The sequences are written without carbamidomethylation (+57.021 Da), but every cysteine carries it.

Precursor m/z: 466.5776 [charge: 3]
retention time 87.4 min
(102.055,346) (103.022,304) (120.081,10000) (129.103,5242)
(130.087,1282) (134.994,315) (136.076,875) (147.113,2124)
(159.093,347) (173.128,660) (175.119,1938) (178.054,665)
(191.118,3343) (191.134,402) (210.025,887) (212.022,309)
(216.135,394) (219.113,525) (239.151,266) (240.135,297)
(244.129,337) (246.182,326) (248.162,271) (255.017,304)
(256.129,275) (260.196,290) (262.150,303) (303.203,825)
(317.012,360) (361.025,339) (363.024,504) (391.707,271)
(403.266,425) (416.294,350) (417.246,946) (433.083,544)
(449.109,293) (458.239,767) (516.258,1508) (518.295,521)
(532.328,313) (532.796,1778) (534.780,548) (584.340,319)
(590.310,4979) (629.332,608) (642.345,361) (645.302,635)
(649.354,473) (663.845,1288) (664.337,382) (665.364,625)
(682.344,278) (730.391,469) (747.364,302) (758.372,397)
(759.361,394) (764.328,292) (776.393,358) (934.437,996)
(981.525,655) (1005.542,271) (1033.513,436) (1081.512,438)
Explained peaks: imm. F = 120.081, y1-H2O = 129.103, y11 2+ = 590.310, a2 = 191.118, y1 = 147.113, y10 2+ = 532.796, y12 2+ = 663.845, y1-NH3 = 130.087, imm. Y = 136.076, y3 = 303.203, b2 = 219.113, y2 = 246.182
Peptide matches:
  AFDGRGNYTLGVK [confident, 99%]
Mods: none
Calculated monoisotopic mass: 1396.7099 Da
Precursor error: +0.8 ppm
Explained intensity: 56%
Cleavages seen: 6 of 12
Taxon: Staphylococcus aureus
Precursor neutral mass: 1396.711 Da
Order not shown by the fragments: G4-L10
Likely interfering peptide: LSKSPAFFDKQK/3 at m/z 465.93, with y3 = 403.266, y4 = 518.295, b6 = 584.340, y5 = 665.364

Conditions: Sample species: Staphylococcus aureus. Sample details: material: cytoplasmic proteins; method: label-free nanoLC-MS/MS. Enzymatic digestion was performed using trypsin.